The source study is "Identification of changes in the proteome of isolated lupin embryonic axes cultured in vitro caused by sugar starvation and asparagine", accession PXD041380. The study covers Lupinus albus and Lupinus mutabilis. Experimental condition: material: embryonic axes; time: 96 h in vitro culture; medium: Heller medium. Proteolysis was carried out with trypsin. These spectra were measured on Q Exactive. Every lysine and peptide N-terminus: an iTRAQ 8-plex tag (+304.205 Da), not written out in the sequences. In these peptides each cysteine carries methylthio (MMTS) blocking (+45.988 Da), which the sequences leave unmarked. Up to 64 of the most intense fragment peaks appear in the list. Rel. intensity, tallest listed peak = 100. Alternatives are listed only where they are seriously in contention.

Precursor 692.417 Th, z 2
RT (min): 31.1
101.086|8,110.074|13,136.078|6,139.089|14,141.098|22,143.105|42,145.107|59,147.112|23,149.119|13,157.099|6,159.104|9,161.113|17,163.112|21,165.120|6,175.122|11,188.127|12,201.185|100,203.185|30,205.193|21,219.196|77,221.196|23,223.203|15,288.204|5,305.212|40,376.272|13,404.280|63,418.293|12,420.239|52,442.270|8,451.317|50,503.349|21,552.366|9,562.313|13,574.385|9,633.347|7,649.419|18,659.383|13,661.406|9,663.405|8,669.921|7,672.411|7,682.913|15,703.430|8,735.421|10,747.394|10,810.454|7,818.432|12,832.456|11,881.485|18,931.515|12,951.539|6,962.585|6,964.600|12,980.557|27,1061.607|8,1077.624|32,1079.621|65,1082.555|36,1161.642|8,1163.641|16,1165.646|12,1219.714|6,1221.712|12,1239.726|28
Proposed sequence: N[Deamidated]TTIPTK 0.50 / another sequence or form 0.50
Identified fragments:
b1 420.24
y1 451.32
tag ion 305.21
y3 649.42
y6 964.60
b4 735.42
y2 552.37